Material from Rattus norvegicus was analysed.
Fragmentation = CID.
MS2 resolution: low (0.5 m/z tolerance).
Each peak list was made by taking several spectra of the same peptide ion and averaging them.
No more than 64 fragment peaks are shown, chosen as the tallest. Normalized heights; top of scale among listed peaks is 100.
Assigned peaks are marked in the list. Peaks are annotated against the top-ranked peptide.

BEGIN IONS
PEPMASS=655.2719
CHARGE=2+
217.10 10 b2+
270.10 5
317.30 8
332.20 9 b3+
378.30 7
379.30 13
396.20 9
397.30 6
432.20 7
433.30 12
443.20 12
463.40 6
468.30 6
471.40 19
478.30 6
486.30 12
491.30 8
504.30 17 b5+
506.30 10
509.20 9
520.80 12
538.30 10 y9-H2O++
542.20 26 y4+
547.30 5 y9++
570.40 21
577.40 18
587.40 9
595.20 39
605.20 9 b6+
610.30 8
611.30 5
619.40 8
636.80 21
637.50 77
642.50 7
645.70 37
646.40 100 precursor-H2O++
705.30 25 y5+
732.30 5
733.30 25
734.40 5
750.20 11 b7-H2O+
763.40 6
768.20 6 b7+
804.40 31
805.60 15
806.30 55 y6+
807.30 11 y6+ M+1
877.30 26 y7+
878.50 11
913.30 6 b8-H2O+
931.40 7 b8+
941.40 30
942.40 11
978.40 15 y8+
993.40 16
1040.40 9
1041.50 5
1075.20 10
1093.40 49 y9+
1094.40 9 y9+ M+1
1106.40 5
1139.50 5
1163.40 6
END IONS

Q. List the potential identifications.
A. SEDTATYYCTR (0.99)

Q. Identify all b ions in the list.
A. b2, b3, b5, b6, b7 and b8.

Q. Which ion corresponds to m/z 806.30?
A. The peak at m/z 806.30 is assigned to y6+, which represents the last 6 residues (TYYCTR), charge 1+.

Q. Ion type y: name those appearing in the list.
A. y4, y5, y6, y7, y8 and y9.

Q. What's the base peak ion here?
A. m/z 646.40 is identified as precursor-H2O++, representing the whole peptide after loss of water.